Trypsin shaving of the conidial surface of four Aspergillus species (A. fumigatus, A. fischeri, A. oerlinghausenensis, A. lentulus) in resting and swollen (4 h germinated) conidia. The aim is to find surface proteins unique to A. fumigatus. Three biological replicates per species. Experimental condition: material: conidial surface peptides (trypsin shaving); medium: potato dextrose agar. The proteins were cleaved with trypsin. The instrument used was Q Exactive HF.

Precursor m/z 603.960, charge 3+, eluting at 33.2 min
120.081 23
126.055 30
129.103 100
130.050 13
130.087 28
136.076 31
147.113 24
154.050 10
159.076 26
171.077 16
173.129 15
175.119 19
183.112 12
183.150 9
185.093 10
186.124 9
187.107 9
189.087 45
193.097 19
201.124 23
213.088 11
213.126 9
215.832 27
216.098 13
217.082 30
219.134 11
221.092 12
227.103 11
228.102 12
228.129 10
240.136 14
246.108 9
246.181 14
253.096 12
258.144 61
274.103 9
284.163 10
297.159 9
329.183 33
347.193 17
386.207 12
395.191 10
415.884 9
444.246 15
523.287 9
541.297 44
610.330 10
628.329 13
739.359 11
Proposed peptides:
1. SEGYEGKGFVQSPPAEK [0.90]
Mods: none
Calculated mass: 1808.8581 Da
Share of listed intensity explained: 61%
Bonds covered: 7 of 16
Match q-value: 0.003
Measured neutral mass: 1808.858 Da
Cleavage: one end was not made by the enzyme
Order taken from the database: S1-E2, Y4-Q11, A15-E16
Fragment matches:
120.081 23 Imm-F
126.055 30 ?
129.103 100 y1-H2O
130.050 13 ?
130.087 28 y1-NH3
136.076 31 Imm-Y
147.113 24 y1
154.050 10 ?
159.076 26 ?
171.077 16 ?
173.129 15 ?
175.119 19 ?
183.112 12 ?
183.150 9 ?
185.093 10 int(SP)
186.124 9 int(GK)
187.107 9 ?
189.087 45 a2
193.097 19 int(GY-CO)
201.124 23 ?
213.088 11 ?
213.126 9 ?
215.832 27 ?
216.098 13 int(QS)
217.082 30 b2
219.134 11 ?
221.092 12 int(GY)
227.103 11 ?
228.102 12 ?
228.129 10 ?
240.136 14 ?
246.108 9 a3
246.181 14 ?
253.096 12 ?
258.144 61 y2-H2O
274.103 9 b3
284.163 10 ?
297.159 9 ?
329.183 33 y3-H2O
347.193 17 y3
386.207 12 ?
395.191 10 int(PPAE)
415.884 9 ?
444.246 15 y4
523.287 9 y5-H2O
541.297 44 y5
610.330 10 ?
628.329 13 y6
739.359 11 y7-NH3